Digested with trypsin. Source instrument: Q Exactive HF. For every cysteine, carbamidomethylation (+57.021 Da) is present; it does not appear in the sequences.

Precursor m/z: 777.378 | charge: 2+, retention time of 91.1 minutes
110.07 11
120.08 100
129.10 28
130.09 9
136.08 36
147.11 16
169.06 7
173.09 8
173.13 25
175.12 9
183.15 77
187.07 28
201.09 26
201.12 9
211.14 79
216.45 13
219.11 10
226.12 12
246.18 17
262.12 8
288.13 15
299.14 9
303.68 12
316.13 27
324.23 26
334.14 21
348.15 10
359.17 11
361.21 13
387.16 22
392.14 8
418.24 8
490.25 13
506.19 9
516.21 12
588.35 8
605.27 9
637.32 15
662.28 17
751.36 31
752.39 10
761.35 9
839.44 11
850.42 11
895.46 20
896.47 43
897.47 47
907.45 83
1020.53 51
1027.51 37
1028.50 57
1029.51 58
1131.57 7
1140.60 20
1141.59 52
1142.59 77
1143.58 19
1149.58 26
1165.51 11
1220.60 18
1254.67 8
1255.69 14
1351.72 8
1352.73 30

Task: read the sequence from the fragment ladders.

From precursor m/z 777.378 and charge 2+, the neutral mass comes to 1552.741 Da.

y series, read from the C-terminus, beginning at water plus a proton (19.018):
y1 147.11: +128.09 = K
y2 246.18: +99.07 = V
y3 361.21: +115.03 = D
y4 490.25: +129.04 = E
y5 637.32: +147.07 = F
y6 751.36: +114.04 = N
y7 850.42: +99.06 = V
y8 907.45: +57.03 = G
y9 1020.53: +113.08 = L/I
y10 1149.58: +129.05 = E
y11 1220.60: +71.02 = A
What remains between the final y ion and the whole peptide (MH+)? 333.15 = maybe F + W; order not shown

b ladder (N-terminus first), start = proton (1.007):
b ion 187.07: +186.06 = maybe W, or A + D, or E + G; order not shown
b ion 334.14: +147.07 = F

So far the sequence reads [186.06 Da]FAELGVNFEDVK, with masses in place of the unread parts. L = Leu or Ile.

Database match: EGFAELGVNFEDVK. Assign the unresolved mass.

186.06 = EG (calculated 186.064)
The peptide's calculated mass is 1552.741 Da.

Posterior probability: 99%
Peak annotations:
  120.08 imm F
  129.10 y1-H2O
  130.09 y1-NH3
  147.11 y1
  169.06 b2-H2O
  187.07 b2
  246.18 y2
  316.13 b3-H2O
  334.14 b3
  348.15 int FAE
  361.21 y3
  387.16 b4-H2O
  392.14 int FED
  490.25 y4
  506.19 int NFED
  516.21 b5-H2O
  637.32 y5
  751.36 y6
  850.42 y7
  907.45 y8
  1020.53 y9
  1131.57 y10-H2O
  1149.58 y10
  1220.60 y11